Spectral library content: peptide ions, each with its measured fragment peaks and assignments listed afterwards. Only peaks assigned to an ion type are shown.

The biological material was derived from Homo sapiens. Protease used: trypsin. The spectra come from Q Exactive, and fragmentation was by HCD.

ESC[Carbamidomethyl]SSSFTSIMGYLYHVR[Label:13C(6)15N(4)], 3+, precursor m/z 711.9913
[102.06,17] = a1;
[104.05,19] = Imm-M;
[120.08,51] = Imm-F;
[133.04,72] = Imm-C(cam);
[136.08,31] = Imm-Y;
[185.13,25] = y1;
[189.09,26] = a2;
[199.07,22] = b2-H2O;
[284.19,12] = y2;
[318.14,18] = SFT-H2O internal;
[336.15,11] = SFT internal;
[359.10,33] = b3-H2O;
[421.25,31] = y3;
[446.13,13] = b4-H2O;
[584.32,45] = y4;
[697.40,39] = y5;
[860.46,20] = y6;
[917.48,100] = y7;
[1048.52,82] = y8;
[1161.61,19] = y9;
[1248.63,22] = y10;
[1349.68,14] = y11
Confidence in the match: confident, 99%